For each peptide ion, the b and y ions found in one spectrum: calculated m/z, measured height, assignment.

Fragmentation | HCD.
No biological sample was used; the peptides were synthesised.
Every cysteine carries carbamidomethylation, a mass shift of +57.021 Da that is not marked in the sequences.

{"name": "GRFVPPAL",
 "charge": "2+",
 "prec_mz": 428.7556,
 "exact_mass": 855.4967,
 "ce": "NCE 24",
 "ms2": {"725.409": [86, "b7"], "557.319": [10, "b5"], "460.267": [63, "b4"], "400.245": [2, "y7++"], "397.245": [39, "y4"], "363.208": [28, "b7++"], "327.690": [50, "b6++"], "300.192": [8, "y3"], "279.163": [100, "b5++"], "132.102": [61, "y1"]}}

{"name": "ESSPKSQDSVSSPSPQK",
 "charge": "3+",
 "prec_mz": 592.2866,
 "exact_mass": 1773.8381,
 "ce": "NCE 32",
 "ms2": {"1246.591": [2, "y12"], "1045.480": [2, "b10"], "1031.500": [2, "y10"], "946.411": [11, "b9"], "916.473": [6, "y9"], "859.379": [6, "b8"], "829.441": [14, "y8"], "823.405": [3, "y16++"], "779.889": [8, "y15++"], "744.352": [1, "b7"], "736.373": [9, "y14++"], "730.373": [100, "y7"], "687.847": [2, "y13++"], "643.341": [29, "y6"], "580.283": [3, "y11++"], "566.759": [1, "b11++"], "556.309": [52, "y5"], "473.709": [3, "b9++"], "459.256": [6, "y4"], "430.193": [1, "b8++"], "372.224": [33, "y3"], "322.174": [4, "y6++"], "304.114": [1, "b3"], "278.658": [19, "y5++"], "275.171": [1, "y2"], "217.082": [4, "b2"], "147.113": [4, "y1"]}}

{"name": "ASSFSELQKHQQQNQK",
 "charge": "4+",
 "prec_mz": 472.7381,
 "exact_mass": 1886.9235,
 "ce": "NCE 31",
 "ms2": {"910.449": [8, "y7"], "821.918": [19, "y13++"], "773.390": [9, "y6"], "748.384": [100, "y12++"], "704.868": [16, "y11++"], "645.331": [7, "y5"], "640.347": [27, "y10++"], "606.303": [24, "y15+++"], "583.805": [13, "y9++"], "581.280": [16, "b15+++"], "577.292": [40, "y14+++"], "558.278": [13, "b10++"], "548.281": [29, "y13+++"], "499.259": [23, "y12+++"], "455.728": [7, "y7++"], "427.234": [5, "y10+++"], "389.214": [9, "y3"], "159.076": [30, "b2"], "147.113": [46, "y1"]}}